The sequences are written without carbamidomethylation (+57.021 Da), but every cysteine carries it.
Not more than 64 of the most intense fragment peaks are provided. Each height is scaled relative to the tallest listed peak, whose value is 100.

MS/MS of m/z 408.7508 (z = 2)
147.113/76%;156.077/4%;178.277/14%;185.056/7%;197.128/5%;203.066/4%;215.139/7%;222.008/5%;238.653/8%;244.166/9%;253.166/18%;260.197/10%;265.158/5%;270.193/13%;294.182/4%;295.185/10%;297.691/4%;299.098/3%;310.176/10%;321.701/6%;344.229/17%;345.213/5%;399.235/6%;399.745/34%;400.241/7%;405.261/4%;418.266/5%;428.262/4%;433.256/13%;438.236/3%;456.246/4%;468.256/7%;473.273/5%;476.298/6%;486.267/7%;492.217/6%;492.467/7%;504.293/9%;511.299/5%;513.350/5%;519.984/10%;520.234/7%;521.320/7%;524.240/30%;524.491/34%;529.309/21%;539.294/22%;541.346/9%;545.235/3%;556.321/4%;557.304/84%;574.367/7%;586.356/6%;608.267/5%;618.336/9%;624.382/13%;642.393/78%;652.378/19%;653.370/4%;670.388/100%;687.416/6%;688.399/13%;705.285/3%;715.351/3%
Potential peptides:
1. ELRSALK, probability 90%
Mods: none | Elemental formula: C35H65N11O11 | Theoretical neutral mass: 815.4865 Da | Matched intensity: 60% | Cleavages seen: 6 of 6 | Stretches of unproven order: none
Annotation: y1 = 147.113; a2 = 215.139; y2 = 260.197; LR internal = 270.193; y6 2+ = 344.229; b3 = 399.235; precursor-H2O 2+ = 399.745; precursor-NH3 2+ = 400.241; y4 = 418.266; LRSA internal = 428.262; b4-H2O = 468.256; b4 = 486.267; a5 = 529.309; b5-H2O = 539.294; b5 = 557.304; y5 = 574.367; a6 = 642.393; b6-H2O = 652.378; b6 = 670.388

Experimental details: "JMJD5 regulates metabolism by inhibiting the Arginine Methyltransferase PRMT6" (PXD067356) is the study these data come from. Species in the dataset: Homo sapiens and Mus musculus. Experimental condition: genotype: JMJD5 wild type. The peptides result from digestion with trypsin. Tandem mass spectra were obtained on Orbitrap Fusion Lumos by means of HCD fragmentation.